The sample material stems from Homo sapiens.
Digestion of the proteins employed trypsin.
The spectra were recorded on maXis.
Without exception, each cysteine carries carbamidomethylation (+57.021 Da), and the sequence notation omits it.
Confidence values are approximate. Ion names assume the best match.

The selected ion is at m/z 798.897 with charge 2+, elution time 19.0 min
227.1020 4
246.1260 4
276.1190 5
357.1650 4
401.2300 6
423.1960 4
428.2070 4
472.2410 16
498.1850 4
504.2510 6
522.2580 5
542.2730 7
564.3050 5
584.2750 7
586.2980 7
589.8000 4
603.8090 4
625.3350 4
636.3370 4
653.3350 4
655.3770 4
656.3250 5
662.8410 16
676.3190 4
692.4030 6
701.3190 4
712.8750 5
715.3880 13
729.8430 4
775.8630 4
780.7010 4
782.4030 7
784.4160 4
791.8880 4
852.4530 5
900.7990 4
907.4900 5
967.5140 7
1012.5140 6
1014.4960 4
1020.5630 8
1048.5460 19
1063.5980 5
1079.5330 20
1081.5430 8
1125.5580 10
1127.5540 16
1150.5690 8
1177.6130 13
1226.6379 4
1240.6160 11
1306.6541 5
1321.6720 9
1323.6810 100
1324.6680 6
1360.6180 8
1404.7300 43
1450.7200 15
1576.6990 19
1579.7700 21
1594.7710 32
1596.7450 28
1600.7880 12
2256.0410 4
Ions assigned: 276.1190 y2; 472.2410 y4; 782.4030 y7; 967.5140 y9; 1127.5540 y10; 1226.6379 y11; 1323.6810 y12; 1125.5580 b10; 1321.6720 b12; 1450.7200 b13; 1306.6541 y12-NH3; 653.3350 y12-H2O 2+; 246.1260 a2; 542.2730 internal-PVCGK; 636.3370 internal-PVNPVE
Top candidate: CLPVCGKPVNPVEQ (prob. 99%)
Monoisotopic mass: 1595.7800 Da | Backbone bonds with an ion: 8 of 13 | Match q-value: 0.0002 | Source protein: Complement C1r subcomponent (C1R, P00736) | Protein's organism: Homo sapiens | Measured neutral mass: 1595.779 Da | Stretches of unproven order: C1-L2, G6-K7, P8-N10, P11-V12